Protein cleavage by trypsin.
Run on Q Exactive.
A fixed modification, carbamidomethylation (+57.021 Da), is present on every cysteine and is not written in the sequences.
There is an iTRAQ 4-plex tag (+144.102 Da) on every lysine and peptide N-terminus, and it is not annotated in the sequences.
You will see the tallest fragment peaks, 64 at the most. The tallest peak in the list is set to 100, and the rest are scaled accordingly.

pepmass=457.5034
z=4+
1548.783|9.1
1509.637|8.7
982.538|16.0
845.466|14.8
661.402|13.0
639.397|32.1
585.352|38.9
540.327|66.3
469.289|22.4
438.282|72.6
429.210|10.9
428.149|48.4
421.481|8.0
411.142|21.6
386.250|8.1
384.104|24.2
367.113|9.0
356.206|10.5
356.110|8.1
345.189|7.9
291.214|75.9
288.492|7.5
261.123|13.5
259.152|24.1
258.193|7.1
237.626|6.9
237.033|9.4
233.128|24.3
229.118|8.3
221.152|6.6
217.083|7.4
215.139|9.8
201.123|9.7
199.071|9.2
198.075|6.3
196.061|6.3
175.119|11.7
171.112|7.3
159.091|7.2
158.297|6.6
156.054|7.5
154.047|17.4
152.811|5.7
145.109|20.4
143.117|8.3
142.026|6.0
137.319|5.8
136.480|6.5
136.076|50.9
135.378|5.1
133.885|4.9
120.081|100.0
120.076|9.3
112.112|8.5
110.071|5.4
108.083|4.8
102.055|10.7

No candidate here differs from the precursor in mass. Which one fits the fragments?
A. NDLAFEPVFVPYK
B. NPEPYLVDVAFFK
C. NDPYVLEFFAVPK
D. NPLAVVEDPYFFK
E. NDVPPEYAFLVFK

D, which is NPLAVVEDPYFFK. The matched b and y ions number 2 for A, 5 for B, 2 for C, 10 for D and 3 for E.

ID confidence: 0.99
Interpreted peaks:
102.06: E immonium
120.08: F immonium
136.08: Y immonium
143.12: internal-AV-CO
145.11: cleaved tag
171.11: internal-AV
201.12: internal-VE-CO
229.12: internal-VE
233.13: internal-PY-CO
259.15: b1
261.12: internal-PY
291.21: y1
356.21: b2
438.28: y2
469.29: b3
540.33: b4
585.35: y3
639.40: b5
845.47: y5
982.54: b8